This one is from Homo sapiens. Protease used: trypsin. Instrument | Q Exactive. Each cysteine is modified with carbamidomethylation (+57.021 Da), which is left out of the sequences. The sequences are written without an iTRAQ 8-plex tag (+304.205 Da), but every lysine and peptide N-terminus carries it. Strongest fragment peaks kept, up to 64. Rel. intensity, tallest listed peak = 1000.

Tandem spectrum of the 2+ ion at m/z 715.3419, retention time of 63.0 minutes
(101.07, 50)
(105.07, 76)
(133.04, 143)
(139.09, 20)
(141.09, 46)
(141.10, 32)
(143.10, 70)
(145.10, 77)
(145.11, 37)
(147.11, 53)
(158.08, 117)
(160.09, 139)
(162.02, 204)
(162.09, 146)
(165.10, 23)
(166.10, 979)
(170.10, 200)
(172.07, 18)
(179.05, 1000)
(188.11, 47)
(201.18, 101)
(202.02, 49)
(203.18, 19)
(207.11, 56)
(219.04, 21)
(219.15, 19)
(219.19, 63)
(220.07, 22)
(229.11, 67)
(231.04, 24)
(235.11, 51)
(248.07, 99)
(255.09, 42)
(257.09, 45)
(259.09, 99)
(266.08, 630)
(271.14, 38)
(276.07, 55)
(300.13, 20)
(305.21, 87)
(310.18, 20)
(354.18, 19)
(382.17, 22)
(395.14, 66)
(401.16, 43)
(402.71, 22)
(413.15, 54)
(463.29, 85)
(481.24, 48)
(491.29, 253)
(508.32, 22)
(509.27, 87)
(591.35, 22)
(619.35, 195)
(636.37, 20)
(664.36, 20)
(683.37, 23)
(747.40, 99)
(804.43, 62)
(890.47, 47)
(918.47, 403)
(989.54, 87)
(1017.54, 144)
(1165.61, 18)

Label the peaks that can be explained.
101.07: Q immonium | 133.04: C(cam) immonium | 172.07: internal GN | 179.05: y1 | 207.11: internal FS-CO | 235.11: internal FS | 248.07: y2-H2O | 266.08: y2 | 271.14: internal GNV | 300.13: internal QGN | 395.14: y3-H2O | 413.15: y3 | 463.29: a1 | 491.29: b1 | 591.35: a2 | 619.35: b2 | 747.40: b3 | 804.43: b4 | 890.47: a5 | 918.47: b5 | 989.54: a6 | 1017.54: b6

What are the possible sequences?
WQQGNVFSC, 99%